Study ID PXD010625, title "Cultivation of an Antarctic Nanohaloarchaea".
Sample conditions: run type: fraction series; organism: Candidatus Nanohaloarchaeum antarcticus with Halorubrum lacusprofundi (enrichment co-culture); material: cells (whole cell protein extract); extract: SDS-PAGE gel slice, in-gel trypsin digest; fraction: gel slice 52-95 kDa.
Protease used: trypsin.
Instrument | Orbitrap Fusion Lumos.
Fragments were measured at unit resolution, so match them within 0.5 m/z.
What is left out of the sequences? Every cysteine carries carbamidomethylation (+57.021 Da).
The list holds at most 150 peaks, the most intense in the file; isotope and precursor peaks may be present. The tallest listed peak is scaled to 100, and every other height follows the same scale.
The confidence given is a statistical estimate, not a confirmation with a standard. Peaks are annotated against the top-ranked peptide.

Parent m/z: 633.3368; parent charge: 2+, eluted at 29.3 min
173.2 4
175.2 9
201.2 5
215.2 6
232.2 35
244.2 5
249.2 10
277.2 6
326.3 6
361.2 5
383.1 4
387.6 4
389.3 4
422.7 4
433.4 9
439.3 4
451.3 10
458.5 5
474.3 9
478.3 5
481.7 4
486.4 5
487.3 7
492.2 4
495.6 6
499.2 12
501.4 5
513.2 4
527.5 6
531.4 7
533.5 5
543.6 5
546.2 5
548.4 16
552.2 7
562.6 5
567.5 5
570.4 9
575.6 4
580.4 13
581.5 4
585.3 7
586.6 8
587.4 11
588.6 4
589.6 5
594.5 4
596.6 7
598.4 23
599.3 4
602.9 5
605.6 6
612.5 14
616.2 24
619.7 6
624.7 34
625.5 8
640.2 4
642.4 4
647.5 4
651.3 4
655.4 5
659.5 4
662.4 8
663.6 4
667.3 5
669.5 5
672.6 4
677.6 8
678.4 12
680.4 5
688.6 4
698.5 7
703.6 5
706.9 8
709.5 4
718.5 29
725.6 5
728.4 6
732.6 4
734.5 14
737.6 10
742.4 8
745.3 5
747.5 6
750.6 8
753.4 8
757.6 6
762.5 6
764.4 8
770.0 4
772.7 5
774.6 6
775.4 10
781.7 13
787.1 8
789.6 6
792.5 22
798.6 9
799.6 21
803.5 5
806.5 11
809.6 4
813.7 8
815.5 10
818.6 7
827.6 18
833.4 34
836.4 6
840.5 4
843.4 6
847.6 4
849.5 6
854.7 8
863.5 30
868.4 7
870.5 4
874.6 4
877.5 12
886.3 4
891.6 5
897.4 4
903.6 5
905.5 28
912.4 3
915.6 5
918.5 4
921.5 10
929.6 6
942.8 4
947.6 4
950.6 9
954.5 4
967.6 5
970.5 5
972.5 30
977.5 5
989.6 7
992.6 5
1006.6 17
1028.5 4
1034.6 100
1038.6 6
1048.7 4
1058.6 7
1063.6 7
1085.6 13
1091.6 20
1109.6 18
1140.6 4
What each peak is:
| m/z | ion |
|---|---|
| 175.2 | y1 +R |
| 232.2 | y2 +G |
| 361.2 | y3 +E |
| 474.3 | y4 +I |
| 587.4 | y5 +I |
| 718.5 | y6 +M |
| 833.4 | y7 +D |
| 989.6 | y8 +R |
| 277.2 | b2 +YL |
| 433.4 | b3 +R |
| 548.4 | b4 +D |
| 792.5 | b6 +MI |
| 905.5 | b7 +I |
| 1034.6 | b8 +E |
| 1091.6 | b9 +G |
| 570.4 | y5-NH3 |
| 815.5 | y7-H2O |
| 972.5 | y8-NH3 |
| 1085.6 | y9-NH3 |
| 531.4 | b4-NH3 |
| 662.4 | b5-NH3 |
| 775.4 | b6-NH3 |
| 249.2 | a2 |
| 877.5 | a7 |
| 1006.6 | a8 |
| 624.7 | precursor-H2O^2 |
| 588.6 | y5 isotope |
Assignment: YLRDMIIEGR
Est. probability: 0.99
Modified residues: none | Monoisotopic mass: 1264.6598 Da | Mass error: -0.6 ppm | Explained intensity: 38% | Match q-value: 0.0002 | Residues whose order the peaks leave open: Y1-L2